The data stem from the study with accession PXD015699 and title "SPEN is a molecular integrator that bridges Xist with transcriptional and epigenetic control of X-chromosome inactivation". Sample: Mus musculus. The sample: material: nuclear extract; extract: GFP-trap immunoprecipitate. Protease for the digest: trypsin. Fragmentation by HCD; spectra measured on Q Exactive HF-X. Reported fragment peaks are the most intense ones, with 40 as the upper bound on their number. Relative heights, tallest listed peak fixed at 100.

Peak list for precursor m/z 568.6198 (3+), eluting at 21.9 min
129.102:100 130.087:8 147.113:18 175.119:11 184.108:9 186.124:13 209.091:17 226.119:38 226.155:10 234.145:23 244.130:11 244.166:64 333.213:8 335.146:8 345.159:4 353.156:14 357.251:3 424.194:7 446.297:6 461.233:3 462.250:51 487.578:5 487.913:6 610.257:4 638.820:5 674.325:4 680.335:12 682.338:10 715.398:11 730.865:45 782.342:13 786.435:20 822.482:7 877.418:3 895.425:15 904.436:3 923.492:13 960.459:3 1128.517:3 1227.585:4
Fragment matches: y1-H2O at 129.102 | y1-NH3 at 130.087 | y1 at 147.113 | b2-H2O at 226.119 | y2 at 234.145 | b2 at 244.130 | y3 at 333.213 | y4 at 446.297 | y13+++ at 487.578 | y13+++ M+1 at 487.913 | y11++ at 638.820 | y12++ at 682.338 | y13++ at 730.865
Proposed peptide: DKPSSENNEEKLVSK (prob. 99%)
Theoretical neutral mass: 1702.8374 Da | Precursor error: +0.1 ppm | Protein's organism: Mus musculus | Order not fixed by the main ion series: D1-K2, S5-K11